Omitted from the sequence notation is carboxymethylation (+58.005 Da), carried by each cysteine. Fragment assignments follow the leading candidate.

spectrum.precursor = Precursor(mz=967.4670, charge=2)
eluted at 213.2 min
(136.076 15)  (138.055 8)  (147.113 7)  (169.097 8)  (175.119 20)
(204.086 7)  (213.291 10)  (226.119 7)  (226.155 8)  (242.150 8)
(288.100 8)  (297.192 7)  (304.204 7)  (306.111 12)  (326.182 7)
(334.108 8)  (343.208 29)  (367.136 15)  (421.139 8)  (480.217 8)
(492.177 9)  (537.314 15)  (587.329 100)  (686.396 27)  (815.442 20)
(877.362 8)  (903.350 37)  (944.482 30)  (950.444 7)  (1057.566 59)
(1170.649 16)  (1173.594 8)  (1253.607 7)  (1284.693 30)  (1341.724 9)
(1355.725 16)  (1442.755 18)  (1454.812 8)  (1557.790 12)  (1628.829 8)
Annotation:
  175.119 y1
  343.208 y3
  587.329 y5
  686.396 y6
  815.442 y7
  944.482 y8
  1057.566 y9
  1170.649 y10
  1284.693 y11
  1355.725 y12
  1442.755 y13
  1557.790 y14
  1628.829 y15
  306.111 b3
  492.177 b5
  326.182 y3-17
  288.100 b3-18
  169.097 int PA
  334.108 int M(ox)AD
  421.139 int SM(ox)AD
Best hit: ASM(ox)ADSANILEEVPFPAR - firm
Modified residues: oxidation on M3
Intensity explained: 68%
Backbone bonds with an ion: 13 of 17
Protein match: Membrane protein MLC1 (MLC1, U3EWQ0)
Protein positions: 176-193
Protein's organism: Callithrix jacchus
Neutral mass: 1932.919 Da
Residues whose order the peaks leave open: A1-M3, P14-F15, P16-A17

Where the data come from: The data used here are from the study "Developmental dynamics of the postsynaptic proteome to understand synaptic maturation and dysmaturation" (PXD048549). Species in the dataset: Callithrix jacchus and Mus musculus. Digested with trypsin. Instrument: Q Exactive HF-X, HCD.